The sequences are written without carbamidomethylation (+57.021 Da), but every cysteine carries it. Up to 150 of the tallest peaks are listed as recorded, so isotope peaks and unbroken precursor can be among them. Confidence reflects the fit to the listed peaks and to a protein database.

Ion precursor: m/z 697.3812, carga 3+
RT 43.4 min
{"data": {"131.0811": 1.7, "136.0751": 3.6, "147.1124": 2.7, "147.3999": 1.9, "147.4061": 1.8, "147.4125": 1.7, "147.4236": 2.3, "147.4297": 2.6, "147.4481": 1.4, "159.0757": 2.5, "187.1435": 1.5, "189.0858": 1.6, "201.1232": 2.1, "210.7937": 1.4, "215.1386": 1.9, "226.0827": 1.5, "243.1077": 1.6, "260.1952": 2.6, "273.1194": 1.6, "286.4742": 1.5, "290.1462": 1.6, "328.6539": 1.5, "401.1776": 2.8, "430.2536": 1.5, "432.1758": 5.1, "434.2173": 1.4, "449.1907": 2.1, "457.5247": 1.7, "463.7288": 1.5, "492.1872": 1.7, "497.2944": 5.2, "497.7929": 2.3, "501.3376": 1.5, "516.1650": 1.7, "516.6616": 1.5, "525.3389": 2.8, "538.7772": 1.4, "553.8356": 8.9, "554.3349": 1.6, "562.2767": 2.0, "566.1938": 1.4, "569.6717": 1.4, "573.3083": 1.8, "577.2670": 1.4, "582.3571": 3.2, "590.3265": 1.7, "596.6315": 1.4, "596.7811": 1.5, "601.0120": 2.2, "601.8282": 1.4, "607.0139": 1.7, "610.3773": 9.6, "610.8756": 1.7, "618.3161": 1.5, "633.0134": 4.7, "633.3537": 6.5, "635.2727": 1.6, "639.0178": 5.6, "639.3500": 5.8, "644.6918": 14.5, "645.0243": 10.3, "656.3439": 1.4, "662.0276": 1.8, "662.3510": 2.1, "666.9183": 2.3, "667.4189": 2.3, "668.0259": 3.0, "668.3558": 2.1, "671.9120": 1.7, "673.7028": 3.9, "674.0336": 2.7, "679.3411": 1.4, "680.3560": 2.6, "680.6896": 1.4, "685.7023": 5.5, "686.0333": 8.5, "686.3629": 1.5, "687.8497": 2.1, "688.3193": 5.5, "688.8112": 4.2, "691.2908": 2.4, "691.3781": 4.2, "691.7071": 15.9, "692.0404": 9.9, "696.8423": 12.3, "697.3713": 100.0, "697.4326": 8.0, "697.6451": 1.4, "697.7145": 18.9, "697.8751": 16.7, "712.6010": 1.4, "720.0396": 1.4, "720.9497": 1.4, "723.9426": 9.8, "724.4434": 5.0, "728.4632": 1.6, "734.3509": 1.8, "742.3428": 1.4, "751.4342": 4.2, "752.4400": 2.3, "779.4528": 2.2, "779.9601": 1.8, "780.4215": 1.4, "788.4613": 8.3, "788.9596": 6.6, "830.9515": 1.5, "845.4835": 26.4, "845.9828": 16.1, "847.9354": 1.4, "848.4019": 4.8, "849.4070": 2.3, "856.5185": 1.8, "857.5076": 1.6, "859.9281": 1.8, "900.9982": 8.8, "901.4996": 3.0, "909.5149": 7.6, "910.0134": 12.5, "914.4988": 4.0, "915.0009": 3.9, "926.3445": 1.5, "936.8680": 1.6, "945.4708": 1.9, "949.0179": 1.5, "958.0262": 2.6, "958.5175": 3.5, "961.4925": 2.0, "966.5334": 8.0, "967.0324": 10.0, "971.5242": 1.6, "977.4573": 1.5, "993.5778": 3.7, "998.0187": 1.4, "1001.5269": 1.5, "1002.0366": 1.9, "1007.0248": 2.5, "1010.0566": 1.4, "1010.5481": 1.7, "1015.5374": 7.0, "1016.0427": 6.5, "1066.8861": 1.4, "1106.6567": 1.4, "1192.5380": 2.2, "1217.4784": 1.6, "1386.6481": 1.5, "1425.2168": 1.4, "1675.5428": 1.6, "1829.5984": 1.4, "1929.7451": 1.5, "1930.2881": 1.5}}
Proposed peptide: ASNQNENLILHQNIQILK (very high, 99%)
Modifications: none; Calculated mass: 2089.1280 Da; Share of listed intensity explained: 40%; Backbone bonds with an ion: 16 of 17; Neutral mass: 2089.122 Da; Order not shown by the fragments: N13-I14
Identified fragments: {"131.0811": "a2+", "147.1124": "y1+", "159.0757": "b2+", "187.1435": "y3++", "243.1077": "int(NQ)", "260.1952": "y2+", "273.1194": "b3+", "401.1776": "b4+", "497.2944": "y8++", "497.7929": "y8++ isotope", "501.3376": "y4+", "553.8356": "y9++", "554.3349": "y9++ isotope", "610.3773": "y10++", "610.8756": "y10++ isotope", "644.6918": "y16+++", "645.0243": "y16+++ isotope", "666.9183": "y11++", "667.4189": "y11++ isotope", "673.7028": "y17+++", "674.0336": "y17+++ isotope", "691.3781": "prec-H2O+++", "691.7071": "prec-NH3+++", "692.0404": "prec-NH3+++ isotope", "723.9426": "y12++", "724.4434": "y12++ isotope", "728.4632": "y6+", "779.4528": "y13-H2O++", "779.9601": "y13-H2O++ isotope", "788.4613": "y13++", "788.9596": "y13++ isotope", "845.4835": "y14++", "845.9828": "y14++ isotope", "856.5185": "y7+", "900.9982": "y15-NH3++", "901.4996": "y15-NH3++ isotope", "909.5149": "y15++", "910.0134": "y15++ isotope", "958.0262": "y16-NH3++", "966.5334": "y16++", "967.0324": "y16++ isotope", "993.5778": "y8+", "1001.5269": "y17-NH3++", "1002.0366": "y17-NH3++ isotope", "1010.0566": "y17++", "1106.6567": "y9+"}

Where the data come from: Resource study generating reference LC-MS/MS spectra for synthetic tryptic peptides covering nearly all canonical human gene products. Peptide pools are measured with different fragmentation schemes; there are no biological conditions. Sample conditions: run type: standard. Fragmentation = HCD. Material: synthetic peptides.